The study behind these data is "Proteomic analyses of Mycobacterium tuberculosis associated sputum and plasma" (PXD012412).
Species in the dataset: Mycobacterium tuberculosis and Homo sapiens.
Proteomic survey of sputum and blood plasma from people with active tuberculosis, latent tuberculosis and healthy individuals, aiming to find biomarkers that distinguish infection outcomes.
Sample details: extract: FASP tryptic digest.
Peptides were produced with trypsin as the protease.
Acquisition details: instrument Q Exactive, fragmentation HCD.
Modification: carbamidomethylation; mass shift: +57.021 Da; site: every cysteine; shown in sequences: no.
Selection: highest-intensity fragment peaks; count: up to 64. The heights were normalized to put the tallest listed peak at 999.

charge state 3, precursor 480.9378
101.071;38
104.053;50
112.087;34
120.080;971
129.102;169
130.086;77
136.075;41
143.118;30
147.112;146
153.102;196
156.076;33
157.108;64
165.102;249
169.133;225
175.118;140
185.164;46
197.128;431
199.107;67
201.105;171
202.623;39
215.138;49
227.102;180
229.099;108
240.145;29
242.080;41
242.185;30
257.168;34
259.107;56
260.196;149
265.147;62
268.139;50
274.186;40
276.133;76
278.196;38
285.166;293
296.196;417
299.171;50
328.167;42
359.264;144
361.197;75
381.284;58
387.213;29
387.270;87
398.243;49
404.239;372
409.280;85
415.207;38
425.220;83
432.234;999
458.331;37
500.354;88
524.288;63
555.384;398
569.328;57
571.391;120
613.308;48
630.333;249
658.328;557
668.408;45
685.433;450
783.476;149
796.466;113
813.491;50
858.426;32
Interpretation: RQFPEPMPVVLK
Assignment confidence: 0.99
Alternative assignments: none found
Modified residues: none; Theoretical neutral mass: 1439.7959 Da; Precursor error: -3.0 ppm; Explained intensity: 75%; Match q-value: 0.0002; Taxon: Homo sapiens; Neutral mass: 1439.792 Da; Residues the ladder does not order: R1-Q2, P6-M7
Peak labels:
- 432.234: b3
- 120.080: F immonium
- 658.328: b5
- 197.128: int(PV)
- 296.196: int(PVV)
- 555.384: y5
- 404.239: a3
- 285.166: b2
- 630.333: a5
- 169.133: int(PV-CO)
- 227.102: int(PE)
- 201.105: int(PM-CO)
- 129.102: y1-H2O
- 783.476: y7
- 260.196: y2
- 147.112: y1
- 359.264: y3
- 229.099: int(PM)
- 409.280: int(PVVL)
- 425.220: int(PMPV)
- 130.086: y1-NH3
- 276.133: int(QF)
- 199.107: int(PE-CO)
- 524.288: int(PMPVV)
- 265.147: b4^2+
- 104.053: M immonium
- 268.139: b2-NH3
- 328.167: int(MPV)
- 278.196: y5^2+
- 101.071: Q immonium
- 415.207: b3-NH3
- 458.331: y4
- 257.168: a2
- 112.087: R-NH3 immonium
- 242.185: y2-H2O